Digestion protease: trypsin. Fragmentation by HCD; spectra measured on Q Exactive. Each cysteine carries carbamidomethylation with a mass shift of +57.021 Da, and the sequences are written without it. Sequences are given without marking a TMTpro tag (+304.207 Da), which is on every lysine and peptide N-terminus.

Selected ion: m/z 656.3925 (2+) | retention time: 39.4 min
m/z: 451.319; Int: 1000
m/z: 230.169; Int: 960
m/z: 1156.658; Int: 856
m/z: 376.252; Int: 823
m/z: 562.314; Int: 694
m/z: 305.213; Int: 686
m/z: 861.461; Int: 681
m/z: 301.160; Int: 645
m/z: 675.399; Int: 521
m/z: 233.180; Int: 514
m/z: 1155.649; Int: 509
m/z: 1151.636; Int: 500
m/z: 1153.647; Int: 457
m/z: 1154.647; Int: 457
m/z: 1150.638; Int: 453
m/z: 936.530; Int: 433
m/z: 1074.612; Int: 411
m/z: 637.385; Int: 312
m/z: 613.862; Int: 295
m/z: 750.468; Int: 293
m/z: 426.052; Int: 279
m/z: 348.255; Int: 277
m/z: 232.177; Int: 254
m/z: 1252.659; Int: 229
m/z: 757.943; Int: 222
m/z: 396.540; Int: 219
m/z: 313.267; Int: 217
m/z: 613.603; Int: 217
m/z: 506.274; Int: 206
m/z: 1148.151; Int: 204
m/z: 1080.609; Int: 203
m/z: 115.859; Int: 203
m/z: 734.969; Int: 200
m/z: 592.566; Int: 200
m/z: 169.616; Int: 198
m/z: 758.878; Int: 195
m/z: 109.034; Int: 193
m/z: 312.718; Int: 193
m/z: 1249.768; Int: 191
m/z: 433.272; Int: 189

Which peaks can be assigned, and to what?
m/z 451.319: y1 +K
m/z 637.385: y3 +AD
m/z 750.468: y4 +L
m/z 936.530: y6 +GE
m/z 376.252: b1 +A
m/z 433.272: b2 +G
m/z 562.314: b3 +E
m/z 675.399: b4 +L
m/z 861.461: b6 +AD
m/z 348.255: a1
m/z 305.213: intact tag

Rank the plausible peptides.
AGELADK (98%)

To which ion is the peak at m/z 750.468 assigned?
m/z 750.468 = y4; the last 4 residues (LADK), charge 1+.

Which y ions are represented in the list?
y1, y3, y4 and y6.

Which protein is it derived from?
Probable ATP-dependent RNA helicase DDX23 (DDX23, Q9BUQ8), residues 2 to 8.

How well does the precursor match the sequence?
Using the theoretical m/z of 656.3918, one obtains an error of +1.0 ppm.